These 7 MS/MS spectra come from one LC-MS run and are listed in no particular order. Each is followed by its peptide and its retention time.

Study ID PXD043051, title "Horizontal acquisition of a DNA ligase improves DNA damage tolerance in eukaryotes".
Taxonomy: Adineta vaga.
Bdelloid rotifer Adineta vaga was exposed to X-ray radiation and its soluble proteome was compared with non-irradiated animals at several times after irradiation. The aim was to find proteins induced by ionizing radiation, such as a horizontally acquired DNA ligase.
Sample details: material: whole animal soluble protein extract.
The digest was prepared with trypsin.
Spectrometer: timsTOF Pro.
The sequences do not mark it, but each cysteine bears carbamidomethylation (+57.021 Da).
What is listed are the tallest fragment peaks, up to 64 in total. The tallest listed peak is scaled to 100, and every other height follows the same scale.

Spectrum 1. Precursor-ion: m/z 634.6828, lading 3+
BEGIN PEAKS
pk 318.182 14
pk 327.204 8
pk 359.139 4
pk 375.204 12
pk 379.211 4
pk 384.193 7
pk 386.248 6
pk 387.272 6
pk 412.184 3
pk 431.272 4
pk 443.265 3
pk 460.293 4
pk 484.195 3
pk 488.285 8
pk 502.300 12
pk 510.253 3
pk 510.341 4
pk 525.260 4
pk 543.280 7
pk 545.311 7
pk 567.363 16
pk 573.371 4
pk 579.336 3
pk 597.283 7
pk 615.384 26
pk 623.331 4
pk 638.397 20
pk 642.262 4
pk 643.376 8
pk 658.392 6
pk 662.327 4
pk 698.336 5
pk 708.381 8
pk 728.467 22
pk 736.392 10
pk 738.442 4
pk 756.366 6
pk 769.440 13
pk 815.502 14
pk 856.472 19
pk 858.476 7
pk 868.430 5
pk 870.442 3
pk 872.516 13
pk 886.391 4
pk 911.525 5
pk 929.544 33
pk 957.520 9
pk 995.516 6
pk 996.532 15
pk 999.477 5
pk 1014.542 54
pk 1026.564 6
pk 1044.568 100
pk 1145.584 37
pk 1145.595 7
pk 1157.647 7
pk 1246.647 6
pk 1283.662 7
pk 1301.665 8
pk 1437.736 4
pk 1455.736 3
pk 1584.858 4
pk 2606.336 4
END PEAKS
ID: IGFIGIGVMGTSMAGHLIK (prob. 99%)
Interpreted peaks: b3 318.18 | internal GIGV 327.20 | internal GFIG 375.20 | internal AGHL 379.21 | b4 431.27 | a5 460.29 | b5 488.29 | y4 510.34 | y5 567.36 | y6 638.40 | b7 658.39 | y15²⁺ 736.39 | y7 769.44 | y8 856.47 | y9 957.52 | y10-H2O 996.53 | y10 1014.54 | y11 1145.58 | b13-H2O 1246.65 | y13-H2O 1283.66 | y13 1301.67 | y16 1584.86
RT: 80.6 min

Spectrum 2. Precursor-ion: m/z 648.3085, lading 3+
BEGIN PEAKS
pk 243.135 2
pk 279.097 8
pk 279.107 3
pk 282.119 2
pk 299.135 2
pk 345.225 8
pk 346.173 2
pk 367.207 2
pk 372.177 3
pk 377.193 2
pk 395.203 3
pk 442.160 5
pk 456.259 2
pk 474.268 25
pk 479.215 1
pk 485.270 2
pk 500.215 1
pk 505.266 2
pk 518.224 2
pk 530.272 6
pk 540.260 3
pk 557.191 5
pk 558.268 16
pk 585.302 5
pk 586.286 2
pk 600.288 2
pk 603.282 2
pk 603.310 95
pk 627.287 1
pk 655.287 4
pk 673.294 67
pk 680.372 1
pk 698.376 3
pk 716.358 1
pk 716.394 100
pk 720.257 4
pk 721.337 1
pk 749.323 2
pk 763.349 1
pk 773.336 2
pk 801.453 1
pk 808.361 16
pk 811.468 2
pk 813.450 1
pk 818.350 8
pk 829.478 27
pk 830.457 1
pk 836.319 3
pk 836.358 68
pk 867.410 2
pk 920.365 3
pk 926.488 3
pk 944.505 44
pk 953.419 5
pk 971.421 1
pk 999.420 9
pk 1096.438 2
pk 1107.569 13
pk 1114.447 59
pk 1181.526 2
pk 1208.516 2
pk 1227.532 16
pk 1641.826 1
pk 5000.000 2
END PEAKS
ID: HGSIYDYYDILEEIGR (prob. 99%)
Interpreted peaks: internal LE 243.14 | internal YD 279.10 | b3 282.12 | y3 345.23 | a4 367.21 | internal LEE 372.18 | b4-H2O 377.19 | b4 395.20 | internal YDY 442.16 | y4-H2O 456.26 | y4 474.27 | internal SIYD 479.22 | b8²⁺ 500.22 | internal YDIL 505.27 | a5 530.27 | b5-H2O 540.26 | internal DYYD 557.19 | b5 558.27 | y5-H2O 585.30 | y5-NH3 586.29 | y5 603.31 | b6-H2O 655.29 | b6 673.29 | y6 716.39 | a7 808.36 | y7-H2O 811.47 | b7-H2O 818.35 | y7 829.48 | b7 836.36 | y8-H2O 926.49 | y8 944.51 | a8 971.42 | b8 999.42 | b9-H2O 1096.44 | y9 1107.57 | b9 1114.45 | b10 1227.53
RT: 86.0 min

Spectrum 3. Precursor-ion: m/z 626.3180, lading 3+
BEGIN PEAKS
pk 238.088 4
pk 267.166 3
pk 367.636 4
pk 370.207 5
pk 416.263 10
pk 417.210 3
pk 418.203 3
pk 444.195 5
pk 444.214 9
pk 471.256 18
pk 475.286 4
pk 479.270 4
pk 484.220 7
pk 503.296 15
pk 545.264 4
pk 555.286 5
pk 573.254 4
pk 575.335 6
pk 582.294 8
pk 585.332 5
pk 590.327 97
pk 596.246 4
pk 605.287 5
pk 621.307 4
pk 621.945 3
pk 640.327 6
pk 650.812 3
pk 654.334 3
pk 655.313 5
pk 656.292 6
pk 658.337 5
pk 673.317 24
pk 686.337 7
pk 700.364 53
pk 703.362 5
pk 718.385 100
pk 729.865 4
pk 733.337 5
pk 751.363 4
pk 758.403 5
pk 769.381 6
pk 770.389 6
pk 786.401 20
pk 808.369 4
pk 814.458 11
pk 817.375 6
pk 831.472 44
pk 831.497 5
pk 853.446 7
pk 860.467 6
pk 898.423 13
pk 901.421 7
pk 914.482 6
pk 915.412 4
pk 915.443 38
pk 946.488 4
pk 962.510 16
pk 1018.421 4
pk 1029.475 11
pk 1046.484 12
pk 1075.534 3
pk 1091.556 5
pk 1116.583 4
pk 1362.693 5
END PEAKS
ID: TQLQSDIEMLQSSIQR (prob. 99%)
Interpreted peaks: internal QLQ 370.21 | y3 416.26 | b4 471.26 | y4 503.30 | y5 590.33 | b6-H2O 655.31 | b6-NH3 656.29 | b6 673.32 | y6 718.39 | a7 758.40 | b7-NH3 769.38 | b7 786.40 | y7 831.47 | b8-NH3 898.42 | b8 915.44 | y8 962.51 | b9 1046.48 | y9 1091.56
RT: 73.4 min

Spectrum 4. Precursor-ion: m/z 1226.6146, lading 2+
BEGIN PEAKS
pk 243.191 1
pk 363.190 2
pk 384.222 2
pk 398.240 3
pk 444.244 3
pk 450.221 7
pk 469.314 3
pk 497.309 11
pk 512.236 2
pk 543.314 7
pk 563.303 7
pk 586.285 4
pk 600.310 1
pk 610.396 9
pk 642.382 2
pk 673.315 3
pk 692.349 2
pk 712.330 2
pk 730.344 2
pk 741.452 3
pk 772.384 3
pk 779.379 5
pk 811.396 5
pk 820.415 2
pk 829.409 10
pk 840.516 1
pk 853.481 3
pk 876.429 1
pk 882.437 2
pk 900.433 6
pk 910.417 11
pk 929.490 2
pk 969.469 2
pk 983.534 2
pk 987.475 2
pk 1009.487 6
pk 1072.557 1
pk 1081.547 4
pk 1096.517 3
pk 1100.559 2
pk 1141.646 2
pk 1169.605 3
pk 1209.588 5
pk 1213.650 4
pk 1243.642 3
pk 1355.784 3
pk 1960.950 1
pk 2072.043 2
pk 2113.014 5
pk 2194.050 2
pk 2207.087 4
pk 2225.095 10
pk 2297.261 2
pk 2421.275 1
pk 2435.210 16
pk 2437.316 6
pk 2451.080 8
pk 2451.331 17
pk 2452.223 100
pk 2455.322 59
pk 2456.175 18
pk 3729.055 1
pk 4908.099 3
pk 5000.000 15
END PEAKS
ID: NILGVINEENFLSVMSELSESK (prob. 99%)
Interpreted peaks: y3 363.19 | internal GVIN 384.22 | b4 398.24 | y4 450.22 | a5 469.31 | b5 497.31 | y5 563.30 | b6 610.40 | y6 692.35 | y7 779.38 | b8 853.48 | y8 910.42 | y17-H2O²⁺ 969.47 | y9 1009.49 | y10 1096.52 | y21²⁺ 1169.61 | y11 1209.59 | b11 1243.64 | b19-H2O 2072.04 | y20-H2O 2207.09 | y20 2225.10 | precursor 2452.22
RT: 97.9 min

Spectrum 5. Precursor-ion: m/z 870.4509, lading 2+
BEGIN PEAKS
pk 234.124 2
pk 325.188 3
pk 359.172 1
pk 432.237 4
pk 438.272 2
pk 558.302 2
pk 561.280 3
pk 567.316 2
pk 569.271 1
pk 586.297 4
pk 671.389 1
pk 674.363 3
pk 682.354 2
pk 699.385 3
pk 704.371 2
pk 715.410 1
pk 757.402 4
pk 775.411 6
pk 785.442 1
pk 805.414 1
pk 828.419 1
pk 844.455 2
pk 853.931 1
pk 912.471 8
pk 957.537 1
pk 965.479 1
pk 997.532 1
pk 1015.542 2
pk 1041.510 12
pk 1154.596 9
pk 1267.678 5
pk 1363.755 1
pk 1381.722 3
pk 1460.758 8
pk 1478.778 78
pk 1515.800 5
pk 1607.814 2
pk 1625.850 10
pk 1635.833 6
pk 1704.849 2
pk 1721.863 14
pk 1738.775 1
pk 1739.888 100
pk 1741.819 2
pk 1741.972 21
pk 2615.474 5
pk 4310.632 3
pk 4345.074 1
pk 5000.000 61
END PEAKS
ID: NFPNLIEHTIEWAR (prob. 99%)
Interpreted peaks: a2 234.12 | internal PNL 325.19 | b3 359.17 | y3 432.24 | internal PNLI 438.27 | a5 558.30 | y4 561.28 | internal PNLIE 567.32 | b5-NH3 569.27 | b5 586.30 | a6 671.39 | y5 674.36 | b6-NH3 682.35 | b6 699.39 | internal PNLIEH 704.37 | y6-H2O 757.40 | y6 775.41 | b7 828.42 | y7 912.47 | b8 965.48 | y8 1041.51 | y9 1154.60 | y10 1267.68 | y11 1381.72 | y12-H2O 1460.76 | y12 1478.78 | y13 1625.85 | precursor 1739.89
RT: 75.0 min

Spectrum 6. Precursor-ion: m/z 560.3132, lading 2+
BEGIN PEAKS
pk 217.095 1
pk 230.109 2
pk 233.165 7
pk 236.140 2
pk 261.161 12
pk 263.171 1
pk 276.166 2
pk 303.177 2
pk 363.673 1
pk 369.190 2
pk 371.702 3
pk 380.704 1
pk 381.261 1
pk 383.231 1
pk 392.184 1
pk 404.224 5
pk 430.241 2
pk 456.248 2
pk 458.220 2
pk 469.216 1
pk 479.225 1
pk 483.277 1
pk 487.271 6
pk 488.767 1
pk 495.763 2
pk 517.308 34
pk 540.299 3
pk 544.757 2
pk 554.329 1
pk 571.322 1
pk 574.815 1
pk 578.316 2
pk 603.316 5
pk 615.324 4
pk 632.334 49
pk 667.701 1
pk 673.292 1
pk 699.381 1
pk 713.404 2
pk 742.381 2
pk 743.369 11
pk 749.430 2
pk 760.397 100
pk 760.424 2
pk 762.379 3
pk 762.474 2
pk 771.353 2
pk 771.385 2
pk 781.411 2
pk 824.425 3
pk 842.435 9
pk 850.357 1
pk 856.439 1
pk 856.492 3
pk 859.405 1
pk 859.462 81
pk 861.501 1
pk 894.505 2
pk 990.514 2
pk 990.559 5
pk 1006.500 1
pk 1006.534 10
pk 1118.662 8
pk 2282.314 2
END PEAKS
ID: LFVQDLQTR (prob. 99%)
Interpreted peaks: a2 233.17 | b2 261.16 | y2 276.17 | y6-H2O²⁺ 371.70 | y6²⁺ 380.70 | y3 404.22 | y7²⁺ 430.24 | internal VQDL 456.25 | y4 517.31 | b5 603.32 | y5 632.33 | b6-NH3 699.38 | y6-H2O 742.38 | y6-NH3 743.37 | y6 760.40 | y7-NH3 842.44 | y7 859.46 | y8 1006.53
RT: 43.7 min

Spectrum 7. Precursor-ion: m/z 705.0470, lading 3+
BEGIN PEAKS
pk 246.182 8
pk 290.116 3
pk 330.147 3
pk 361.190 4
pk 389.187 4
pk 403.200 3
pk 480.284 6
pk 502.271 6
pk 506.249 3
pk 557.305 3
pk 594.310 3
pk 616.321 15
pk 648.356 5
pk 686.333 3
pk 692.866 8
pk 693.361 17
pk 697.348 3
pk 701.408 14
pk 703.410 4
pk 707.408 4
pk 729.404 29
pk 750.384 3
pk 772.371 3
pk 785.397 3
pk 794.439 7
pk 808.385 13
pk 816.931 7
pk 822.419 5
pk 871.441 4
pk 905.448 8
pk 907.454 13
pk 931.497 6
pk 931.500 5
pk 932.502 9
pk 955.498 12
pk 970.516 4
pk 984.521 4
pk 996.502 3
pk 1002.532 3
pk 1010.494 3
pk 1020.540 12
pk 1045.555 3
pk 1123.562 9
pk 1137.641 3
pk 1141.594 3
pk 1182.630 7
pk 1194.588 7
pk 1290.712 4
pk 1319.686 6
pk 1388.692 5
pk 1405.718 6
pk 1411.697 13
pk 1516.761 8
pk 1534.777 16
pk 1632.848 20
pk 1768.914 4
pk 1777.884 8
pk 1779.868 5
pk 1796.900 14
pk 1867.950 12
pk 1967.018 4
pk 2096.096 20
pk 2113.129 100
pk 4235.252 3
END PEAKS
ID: RFSAPGLPELNHSQVYAVK (prob. 99%)
Interpreted peaks: y2 246.18 | internal FSAP 403.20 | y4 480.28 | b6 616.32 | y12²⁺ 692.87 | a7 701.41 | y6 707.41 | b7 729.40 | y7 794.44 | y8 931.50 | b9 955.50 | y9 1045.56 | y10-NH3 1141.59 | b11 1182.63 | b12 1319.69 | b13-H2O 1388.69 | b14-H2O 1516.76 | b14 1534.78 | a16 1768.91 | b16-NH3 1779.87 | b16 1796.90 | b17 1867.95 | b18 1967.02 | precursor 2113.13
Looks chimeric with: TGMVLVCGEITTK, charge 2, m/z 704.86; its peaks: b3 290.12 | b4 389.19 | b5 502.27 | y6 648.36 | y7 808.39 | y8 907.45 | y9 1020.54
RT: 49.7 min